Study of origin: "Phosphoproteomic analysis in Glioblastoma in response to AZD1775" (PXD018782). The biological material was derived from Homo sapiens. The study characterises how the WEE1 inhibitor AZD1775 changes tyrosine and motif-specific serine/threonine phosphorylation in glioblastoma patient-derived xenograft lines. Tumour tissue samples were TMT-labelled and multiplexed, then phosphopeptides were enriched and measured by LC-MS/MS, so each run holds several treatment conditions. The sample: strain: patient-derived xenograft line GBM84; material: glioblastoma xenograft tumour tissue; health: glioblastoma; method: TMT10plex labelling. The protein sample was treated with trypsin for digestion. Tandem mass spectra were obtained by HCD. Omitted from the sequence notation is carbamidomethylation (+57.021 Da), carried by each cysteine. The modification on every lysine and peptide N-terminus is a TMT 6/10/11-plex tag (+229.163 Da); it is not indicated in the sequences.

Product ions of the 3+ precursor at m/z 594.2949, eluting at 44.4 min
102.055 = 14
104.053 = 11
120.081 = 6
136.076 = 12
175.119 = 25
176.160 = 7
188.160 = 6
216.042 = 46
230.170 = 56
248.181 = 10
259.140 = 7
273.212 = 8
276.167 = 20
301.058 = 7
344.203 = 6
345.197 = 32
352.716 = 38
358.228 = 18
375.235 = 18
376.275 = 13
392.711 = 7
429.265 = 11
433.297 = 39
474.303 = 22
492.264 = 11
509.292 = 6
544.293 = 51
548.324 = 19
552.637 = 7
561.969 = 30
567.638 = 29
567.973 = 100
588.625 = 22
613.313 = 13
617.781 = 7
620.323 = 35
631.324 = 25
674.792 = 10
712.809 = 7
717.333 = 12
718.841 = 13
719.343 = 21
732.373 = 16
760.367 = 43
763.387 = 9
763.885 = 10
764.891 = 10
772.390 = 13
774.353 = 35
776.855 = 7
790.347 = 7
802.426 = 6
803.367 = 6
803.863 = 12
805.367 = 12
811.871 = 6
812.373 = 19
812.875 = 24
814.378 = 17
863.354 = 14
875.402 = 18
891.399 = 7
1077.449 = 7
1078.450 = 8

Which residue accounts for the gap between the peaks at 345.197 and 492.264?
The interval measures 147.067 and matches phenylalanine (F), residue mass 147.068.

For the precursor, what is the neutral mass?
1779.863 Da, calculated as (m/z − 1.00728) × 3.

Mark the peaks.
y1 376.275
y2 433.297
y3 548.324
y4^2+ 352.716
y9^2+ 718.841
b1 345.197
b2 492.264
b3 620.323
b4 863.354
b6 1077.449
b8^2+ 674.792
y4-NH3^2+ 344.203
y5-NH3 802.426
imm(F) 120.081
imm(Y) 136.076
imm(Y(ph)) 216.042
whole tag 230.170
y9^2+ isotope 719.343
b6 isotope 1078.450

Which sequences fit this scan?
DFQY(+79.97)VDRDGK
Reliability: 99%